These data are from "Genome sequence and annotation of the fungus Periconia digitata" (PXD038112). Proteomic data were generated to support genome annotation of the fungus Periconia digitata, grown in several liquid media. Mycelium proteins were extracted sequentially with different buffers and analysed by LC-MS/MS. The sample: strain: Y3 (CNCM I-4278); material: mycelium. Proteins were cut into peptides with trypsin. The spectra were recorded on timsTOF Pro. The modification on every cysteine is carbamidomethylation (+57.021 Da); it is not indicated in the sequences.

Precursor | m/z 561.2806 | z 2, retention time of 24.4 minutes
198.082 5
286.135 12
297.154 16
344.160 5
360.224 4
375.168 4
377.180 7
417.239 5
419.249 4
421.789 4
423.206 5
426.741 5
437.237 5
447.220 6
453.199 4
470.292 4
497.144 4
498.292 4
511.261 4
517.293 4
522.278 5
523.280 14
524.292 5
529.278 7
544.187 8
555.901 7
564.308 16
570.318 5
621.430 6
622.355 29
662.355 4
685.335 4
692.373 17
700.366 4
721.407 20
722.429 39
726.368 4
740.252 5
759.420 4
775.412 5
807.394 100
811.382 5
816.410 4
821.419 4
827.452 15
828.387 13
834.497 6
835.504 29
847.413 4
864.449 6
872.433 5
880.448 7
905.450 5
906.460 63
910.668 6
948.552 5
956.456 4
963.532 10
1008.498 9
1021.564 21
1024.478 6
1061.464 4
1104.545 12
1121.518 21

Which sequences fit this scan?
* NTVDGAFELR, 99%

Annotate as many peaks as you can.
b2-H2O+	198.082
b3-H2O+	297.154
y3+	417.239
y4+	564.308
y6+	692.373
y7+	807.394
y8+	906.460

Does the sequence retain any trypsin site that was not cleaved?
It has none.